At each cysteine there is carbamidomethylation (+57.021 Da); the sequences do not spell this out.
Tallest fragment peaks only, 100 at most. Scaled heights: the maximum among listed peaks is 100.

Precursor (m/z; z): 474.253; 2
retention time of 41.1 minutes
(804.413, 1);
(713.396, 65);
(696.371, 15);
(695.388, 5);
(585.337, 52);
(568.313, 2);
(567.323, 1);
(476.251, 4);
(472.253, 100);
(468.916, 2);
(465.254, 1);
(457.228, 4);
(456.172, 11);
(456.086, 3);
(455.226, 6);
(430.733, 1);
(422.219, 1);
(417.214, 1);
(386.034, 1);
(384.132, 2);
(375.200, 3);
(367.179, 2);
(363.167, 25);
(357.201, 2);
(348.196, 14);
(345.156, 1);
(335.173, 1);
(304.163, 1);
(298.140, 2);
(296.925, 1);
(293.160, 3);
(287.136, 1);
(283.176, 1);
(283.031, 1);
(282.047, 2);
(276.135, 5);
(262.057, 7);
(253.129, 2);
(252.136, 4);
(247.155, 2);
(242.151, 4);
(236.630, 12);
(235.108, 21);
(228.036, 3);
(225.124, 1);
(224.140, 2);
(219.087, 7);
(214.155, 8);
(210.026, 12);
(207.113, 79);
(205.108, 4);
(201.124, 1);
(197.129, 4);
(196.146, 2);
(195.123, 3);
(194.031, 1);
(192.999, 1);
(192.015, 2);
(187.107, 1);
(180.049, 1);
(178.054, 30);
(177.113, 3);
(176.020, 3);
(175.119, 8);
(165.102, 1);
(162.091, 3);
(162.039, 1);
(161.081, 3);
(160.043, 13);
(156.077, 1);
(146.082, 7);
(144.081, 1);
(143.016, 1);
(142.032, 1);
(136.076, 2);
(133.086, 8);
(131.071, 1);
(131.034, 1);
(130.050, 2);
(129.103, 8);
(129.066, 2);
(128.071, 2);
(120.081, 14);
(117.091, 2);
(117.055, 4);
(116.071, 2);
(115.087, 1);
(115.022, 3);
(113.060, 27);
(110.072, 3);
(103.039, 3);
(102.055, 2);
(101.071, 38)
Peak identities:
304.163: y2 +VW
375.200: y3 +A
472.253: y4 +P
585.337: y5 +L
713.396: y6 +Q
235.108: b2 +FS
363.167: b3 +Q
476.251: b4 +L
696.371: y6-NH3
345.156: b3-H2O
207.113: a2
335.173: a3
465.254: precursor-H2O(2+)
214.155: int QL-CO
242.151: int QL
101.071: imm(Q)
120.081: imm(F)
Shortlist:
1. FSQLPAVW: confident, 98%
Mods: none; Share of listed intensity explained: 59%; Bond coverage: 5 of 7; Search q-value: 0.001; Source protein: T-cell leukemia/lymphoma protein 1B (TCL1B, O95988); Precursor neutral mass: 946.491 Da

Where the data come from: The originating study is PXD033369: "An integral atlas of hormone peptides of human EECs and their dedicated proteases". The sample was prepared from Homo sapiens. Experimental condition: genotype: wild type. No digest: the peptides were measured without adding a protease. Mass spectrometer used: Orbitrap Exploris 480.